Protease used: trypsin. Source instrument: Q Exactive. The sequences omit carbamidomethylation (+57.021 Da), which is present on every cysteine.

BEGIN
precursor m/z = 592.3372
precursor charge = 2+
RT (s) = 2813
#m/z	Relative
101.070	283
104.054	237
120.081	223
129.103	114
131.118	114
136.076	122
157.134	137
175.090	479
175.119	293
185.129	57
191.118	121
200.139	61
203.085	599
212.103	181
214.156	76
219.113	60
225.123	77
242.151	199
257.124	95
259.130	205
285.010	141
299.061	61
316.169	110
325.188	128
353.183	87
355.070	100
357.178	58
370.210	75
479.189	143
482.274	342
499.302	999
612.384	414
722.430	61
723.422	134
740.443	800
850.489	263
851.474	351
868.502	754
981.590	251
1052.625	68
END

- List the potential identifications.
  MAIQQLPNIR (confidence 0.99)

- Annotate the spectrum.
  immonium Q = 101.070, immonium M = 104.054, internal AI-CO = 157.134, a2+ = 175.090, y1+ = 175.119, internal AI = 185.129, b2+ = 203.085, internal PN = 212.103, internal IQ-CO = 214.156, internal IQ = 242.151, internal QQ = 257.124, b3+ = 316.169, internal LPN = 325.188, internal IQQ = 370.210, y4-NH3+ = 482.274, y4+ = 499.302, y5+ = 612.384, y6-NH3+ = 723.422, y6+ = 740.443, y7-NH3+ = 851.474, y7+ = 868.502, y8+ = 981.590, y9+ = 1052.625